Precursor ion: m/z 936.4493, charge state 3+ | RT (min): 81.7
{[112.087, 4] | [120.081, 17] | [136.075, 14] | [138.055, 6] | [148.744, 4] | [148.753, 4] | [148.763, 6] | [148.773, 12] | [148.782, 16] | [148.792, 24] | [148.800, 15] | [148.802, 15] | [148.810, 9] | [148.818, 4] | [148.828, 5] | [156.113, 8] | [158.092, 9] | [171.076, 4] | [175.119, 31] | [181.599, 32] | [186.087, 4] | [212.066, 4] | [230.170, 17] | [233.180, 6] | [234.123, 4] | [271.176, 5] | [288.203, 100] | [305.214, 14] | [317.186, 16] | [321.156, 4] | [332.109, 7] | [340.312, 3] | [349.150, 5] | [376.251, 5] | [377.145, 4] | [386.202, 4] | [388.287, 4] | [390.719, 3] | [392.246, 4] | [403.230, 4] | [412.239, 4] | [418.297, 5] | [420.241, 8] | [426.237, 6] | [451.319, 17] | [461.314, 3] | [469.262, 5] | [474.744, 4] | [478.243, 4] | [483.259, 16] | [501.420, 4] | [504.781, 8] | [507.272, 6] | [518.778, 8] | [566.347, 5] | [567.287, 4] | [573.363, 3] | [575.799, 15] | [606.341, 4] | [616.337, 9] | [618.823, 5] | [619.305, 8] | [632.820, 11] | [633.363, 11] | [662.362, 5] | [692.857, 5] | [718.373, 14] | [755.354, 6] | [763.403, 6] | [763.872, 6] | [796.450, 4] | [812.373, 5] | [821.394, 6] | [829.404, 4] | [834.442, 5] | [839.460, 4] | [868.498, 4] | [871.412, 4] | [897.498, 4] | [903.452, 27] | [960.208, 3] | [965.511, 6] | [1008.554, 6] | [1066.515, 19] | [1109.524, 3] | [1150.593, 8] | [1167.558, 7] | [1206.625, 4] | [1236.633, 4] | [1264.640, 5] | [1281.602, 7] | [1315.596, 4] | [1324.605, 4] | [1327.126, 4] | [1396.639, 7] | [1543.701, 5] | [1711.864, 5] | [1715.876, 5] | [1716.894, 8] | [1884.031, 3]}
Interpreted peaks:
175.119: y(1)
288.203: y(2)
403.230: y(3)
619.305: y(5)
718.373: y(6)
903.452: y(8)
1066.515: y(9)
1167.558: y(10)
1281.602: y(11)
1396.639: y(12)
1543.701: y(13)
461.314: b(1)
633.363: b(3)
317.186: b(3)²⁺
390.719: b(4)²⁺
426.237: b(5)²⁺
965.511: b(6)
483.259: b(6)²⁺
518.778: b(7)²⁺
1150.593: b(8)
575.799: b(8)²⁺
1264.640: b(9)
632.820: b(9)²⁺
763.872: b(11)²⁺
871.412: b(13)²⁺
158.092: y(1)-NH3
271.176: y(2)-NH3
386.202: y(3)-NH3
829.404: y(7)-NH3
616.337: b(3)-NH3
763.403: b(4)-NH3
834.442: b(5)-NH3
474.744: b(6)-NH3²⁺
567.287: b(8)-NH3²⁺
755.354: b(11)-NH3²⁺
812.373: b(12)-NH3²⁺
1236.633: a(9)
186.087: int. AN
332.109: int. SED
349.150: int. YGQ
377.145: int. NFD
112.087: immonium R-NH3
120.081: immonium F
136.075: immonium Y
305.214: tag ion
Hits:
1) (+304.21)-RGDFANANNFDNTYGQVSEDLR | 0.99
Chemical formula: C113[13C]7H180N34[15N]2O42
Monoisotopic mass: 2806.3231 Da
Precursor error: +1.0 ppm
Intensity explained: 56%
Cleavages seen: 18 of 21
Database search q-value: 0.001
Source protein: Fibrinogen alpha chain (Fga, E9PV24)
Position in protein: 115-136
Neutral mass: 2806.326 Da
Specificity: one end was not made by the enzyme
Order not fixed by the main ion series: G2-D3, G15-Q16, S18-E19

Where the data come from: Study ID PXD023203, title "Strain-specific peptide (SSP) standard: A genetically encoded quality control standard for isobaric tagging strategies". The analysed material came from Mus musculus. Sample conditions: material: liver; mixed channels: liver from 8 mouse strains (129S1/SvImJ, A/J, C57BL/6J, CAST/EiJ, NOD/ShiLtJ, NZO/HlLtJ, PWK/PhJ, WSB/EiJ). Proteolysis: trypsin. Fragmentation: HCD; instrument: Orbitrap Eclipse.